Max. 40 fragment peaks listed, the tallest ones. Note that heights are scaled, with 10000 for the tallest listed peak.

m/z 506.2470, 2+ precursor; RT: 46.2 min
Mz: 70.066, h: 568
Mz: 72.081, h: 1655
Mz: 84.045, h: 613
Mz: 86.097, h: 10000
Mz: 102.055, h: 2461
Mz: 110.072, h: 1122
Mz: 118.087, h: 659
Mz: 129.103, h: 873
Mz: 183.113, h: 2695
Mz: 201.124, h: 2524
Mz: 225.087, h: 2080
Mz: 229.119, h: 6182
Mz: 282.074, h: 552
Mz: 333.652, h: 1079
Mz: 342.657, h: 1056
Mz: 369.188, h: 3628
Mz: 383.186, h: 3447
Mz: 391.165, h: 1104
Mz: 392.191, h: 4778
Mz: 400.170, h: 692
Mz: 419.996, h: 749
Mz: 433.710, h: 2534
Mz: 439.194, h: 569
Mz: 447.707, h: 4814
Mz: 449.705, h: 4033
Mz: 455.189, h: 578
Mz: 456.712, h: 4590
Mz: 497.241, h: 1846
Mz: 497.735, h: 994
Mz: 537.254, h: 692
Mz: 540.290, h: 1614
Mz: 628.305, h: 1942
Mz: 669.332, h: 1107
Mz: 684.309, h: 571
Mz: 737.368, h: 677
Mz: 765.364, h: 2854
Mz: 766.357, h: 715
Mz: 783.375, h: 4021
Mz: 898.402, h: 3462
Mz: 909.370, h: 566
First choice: LDNERHEV
Certainty: almost certain
Mods: none
Chemical formula: C41H66N14O16
Calculated mass: 1010.4781 Da
Precursor mass error: +1.3 ppm
Share of listed intensity explained: 72%
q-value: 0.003
Protein: Serine/threonine-protein kinase N1 (PKN1, Q16512)
Stretches of unproven order: none
Peak assignments: 118.087 y1, 540.290 y4, 669.332 y5, 783.375 y6, 392.191 y6++, 898.402 y7, 449.705 y7++, 229.119 b2, 628.305 b5, 765.364 b6, 383.186 b6++, 447.707 b7++, 439.194 b7-NH3++, 201.124 a2, 737.368 a6, 497.241 precursor-H2O++, 497.735 precursor-NH3++, 537.254 int. NERH, 72.081 immonium V, 84.045 immonium E-H2O, 86.097 immonium L/I, 102.055 immonium E, 110.072 immonium H

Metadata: The sample derives from Homo sapiens. The sample: strain: HAP1; material: cultured cells; extract: HLA class I immunopeptides (W6/32 immunoprecipitation). No protease was used to prepare these peptides. The peptide ions were fragmented by HCD; the mass spectrometer was Q Exactive HF.